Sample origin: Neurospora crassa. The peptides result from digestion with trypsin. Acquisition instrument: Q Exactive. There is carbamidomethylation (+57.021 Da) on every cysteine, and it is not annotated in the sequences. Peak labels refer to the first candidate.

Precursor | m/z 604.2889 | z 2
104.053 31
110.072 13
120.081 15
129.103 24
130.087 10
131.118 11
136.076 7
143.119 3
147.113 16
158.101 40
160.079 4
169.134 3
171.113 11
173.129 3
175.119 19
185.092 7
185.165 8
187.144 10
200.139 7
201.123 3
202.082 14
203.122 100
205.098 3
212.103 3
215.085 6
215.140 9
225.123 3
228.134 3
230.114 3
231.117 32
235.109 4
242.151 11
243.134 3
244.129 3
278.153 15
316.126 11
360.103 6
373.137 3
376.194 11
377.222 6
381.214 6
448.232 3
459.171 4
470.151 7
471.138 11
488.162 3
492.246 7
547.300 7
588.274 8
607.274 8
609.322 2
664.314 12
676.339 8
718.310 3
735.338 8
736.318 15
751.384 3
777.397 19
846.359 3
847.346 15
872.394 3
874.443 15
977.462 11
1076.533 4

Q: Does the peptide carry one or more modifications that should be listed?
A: No.

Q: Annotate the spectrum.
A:
147.11	y1 +K
278.15	y2 +M
377.22	y3 +V
492.25	y4 +D
607.27	y5 +D
736.32	y6 +E
977.46	y8 +LQ
1076.53	y9 +V
231.12	b2 +MV
129.10	y1-H2O
130.09	y1-NH3
718.31	y6-H2O
846.36	y7-H2O
847.35	y7-NH3
203.12	a2
242.15	internal LQ
360.10	internal EDD
373.14	internal QED
459.17	internal EDDV
488.16	internal QEDD
104.05	Imm-M

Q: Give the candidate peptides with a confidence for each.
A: MVLQEDDVMK [high]

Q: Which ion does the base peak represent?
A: m/z 203.122 is a2: the first 2 residues (MV), charge 1+, minus CO.

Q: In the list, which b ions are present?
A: b2.

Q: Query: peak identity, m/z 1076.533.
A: The signal at m/z 1076.533 is annotated y9: the last 9 residues (VLQEDDVMK), charge 1+.

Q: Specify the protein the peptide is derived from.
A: Methionine aminopeptidase 2 (B7H23.090, Q7S7L7), residues 199 to 208.